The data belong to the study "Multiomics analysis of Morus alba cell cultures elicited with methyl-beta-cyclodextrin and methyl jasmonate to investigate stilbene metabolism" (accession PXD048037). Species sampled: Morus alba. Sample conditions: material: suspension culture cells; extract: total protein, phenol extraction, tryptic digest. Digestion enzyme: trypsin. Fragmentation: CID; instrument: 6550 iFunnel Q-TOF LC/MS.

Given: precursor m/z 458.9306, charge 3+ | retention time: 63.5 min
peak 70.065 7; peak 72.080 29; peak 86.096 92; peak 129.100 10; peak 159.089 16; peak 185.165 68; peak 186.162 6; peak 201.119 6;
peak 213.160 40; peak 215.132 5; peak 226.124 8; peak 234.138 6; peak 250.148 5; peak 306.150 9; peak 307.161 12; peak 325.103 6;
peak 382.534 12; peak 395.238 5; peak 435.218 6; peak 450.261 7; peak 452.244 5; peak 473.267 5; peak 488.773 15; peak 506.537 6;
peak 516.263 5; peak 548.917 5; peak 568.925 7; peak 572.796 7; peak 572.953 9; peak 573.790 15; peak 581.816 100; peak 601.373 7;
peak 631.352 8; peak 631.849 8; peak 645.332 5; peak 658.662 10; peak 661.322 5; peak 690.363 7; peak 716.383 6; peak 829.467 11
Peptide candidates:
1. LVWFLDKPAASK (0.99)
Modifications: none
Mass error: -0.5 ppm
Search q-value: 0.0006
Order not fixed by the main ion series: P8-K12
What each peak is:
peak 70.065 7 imm P; peak 72.080 29 imm V; peak 86.096 92 imm L/I; peak 129.100 10 none; peak 159.089 16 imm W; peak 185.165 68 a2; peak 186.162 6 none; peak 201.119 6 none;
peak 213.160 40 b2; peak 215.132 5 none; peak 226.124 8 none; peak 234.138 6 none; peak 250.148 5 none; peak 306.150 9 none; peak 307.161 12 none; peak 325.103 6 none;
peak 382.534 12 none; peak 395.238 5 none; peak 435.218 6 none; peak 450.261 7 none; peak 452.244 5 none; peak 473.267 5 y5; peak 488.773 15 y9^2; peak 506.537 6 none;
peak 516.263 5 none; peak 548.917 5 none; peak 568.925 7 none; peak 572.796 7 none; peak 572.953 9 none; peak 573.790 15 none; peak 581.816 100 y10^2; peak 601.373 7 y6;
peak 631.352 8 y11^2; peak 631.849 8 y11^2 iso1; peak 645.332 5 none; peak 658.662 10 none; peak 661.322 5 none; peak 690.363 7 none; peak 716.383 6 y7; peak 829.467 11 y8